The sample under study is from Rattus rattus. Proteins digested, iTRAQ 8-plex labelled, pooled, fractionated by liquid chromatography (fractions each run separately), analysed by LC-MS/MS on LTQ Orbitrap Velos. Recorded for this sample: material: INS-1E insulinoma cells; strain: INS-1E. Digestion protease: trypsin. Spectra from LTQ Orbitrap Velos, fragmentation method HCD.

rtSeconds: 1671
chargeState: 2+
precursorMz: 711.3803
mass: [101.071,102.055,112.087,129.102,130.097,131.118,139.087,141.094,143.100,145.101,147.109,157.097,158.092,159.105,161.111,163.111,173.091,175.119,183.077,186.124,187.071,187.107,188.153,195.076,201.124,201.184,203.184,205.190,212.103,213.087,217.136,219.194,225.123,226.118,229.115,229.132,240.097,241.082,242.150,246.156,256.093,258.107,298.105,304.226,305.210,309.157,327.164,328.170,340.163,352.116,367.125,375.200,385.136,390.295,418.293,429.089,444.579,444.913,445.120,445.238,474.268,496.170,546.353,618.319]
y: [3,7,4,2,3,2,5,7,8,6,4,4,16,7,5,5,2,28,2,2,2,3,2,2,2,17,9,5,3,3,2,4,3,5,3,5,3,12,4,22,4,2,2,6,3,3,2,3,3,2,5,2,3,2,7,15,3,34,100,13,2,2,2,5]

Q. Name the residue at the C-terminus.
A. Arginine (R)

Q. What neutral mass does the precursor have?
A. Using (m/z − 1.00728) × 2, the mass is 1420.746 Da.

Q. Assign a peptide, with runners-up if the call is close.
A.
* [iTRAQ8plex]-LQEEGSVEAR, 99%

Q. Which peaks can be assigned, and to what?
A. 175.119: y1, 246.156: y2, 375.200: y3, 474.268: y4, 618.319: y6, 418.293: b1, 546.353: b2, 158.092: y1-NH3, 229.132: y2-NH3, 390.295: a1, 101.071: imm(Q), 102.055: imm(E), 112.087: imm(R-NH3), 305.210: whole tag

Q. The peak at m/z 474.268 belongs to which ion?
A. mz=474.268; ion=y4; description=the last 4 residues (VEAR), charge 1+